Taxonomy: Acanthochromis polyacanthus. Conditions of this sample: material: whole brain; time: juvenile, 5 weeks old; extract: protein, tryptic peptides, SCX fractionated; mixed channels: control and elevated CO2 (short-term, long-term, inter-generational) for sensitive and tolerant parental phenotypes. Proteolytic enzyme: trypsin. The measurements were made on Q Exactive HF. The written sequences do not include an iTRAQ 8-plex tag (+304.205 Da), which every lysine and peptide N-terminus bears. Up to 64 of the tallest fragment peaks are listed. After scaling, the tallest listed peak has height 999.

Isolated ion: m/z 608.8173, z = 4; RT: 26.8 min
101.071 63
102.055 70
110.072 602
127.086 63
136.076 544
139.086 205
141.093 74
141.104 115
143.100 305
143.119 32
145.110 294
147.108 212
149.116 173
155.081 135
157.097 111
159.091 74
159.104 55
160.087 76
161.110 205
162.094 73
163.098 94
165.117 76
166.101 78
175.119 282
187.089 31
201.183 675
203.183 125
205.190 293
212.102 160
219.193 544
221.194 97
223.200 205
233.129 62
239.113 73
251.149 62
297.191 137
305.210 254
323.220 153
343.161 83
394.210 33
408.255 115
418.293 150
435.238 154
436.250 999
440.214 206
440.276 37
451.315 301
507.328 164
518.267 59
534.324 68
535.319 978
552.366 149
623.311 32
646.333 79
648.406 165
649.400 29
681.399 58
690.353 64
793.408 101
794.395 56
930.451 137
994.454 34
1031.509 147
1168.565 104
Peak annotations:
101.07: immonium Q
110.07: immonium H
136.08: immonium Y
175.12: y1+
212.10: int(PGG)
305.21: intact tag
343.16: int(GGID)
408.26: a1+
435.24: y3+
436.25: b1+
440.21: int(PGGID)
507.33: a2+
535.32: b2+
646.33: y5-CH4SO+
648.41: b3+
930.45: y7-CH4SO+
994.45: y7+
1031.51: y8-CH4SO+
1168.57: y9-CH4SO+
Putative peptide: MVIPGGIDIHTHFQM[Oxidation]PYR
Certainty: highly likely, 90%
Mods: oxidation on M15
Share of listed intensity explained: 46%
Backbone bonds with an ion: 6 of 17
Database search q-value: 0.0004
Species: Acanthochromis polyacanthus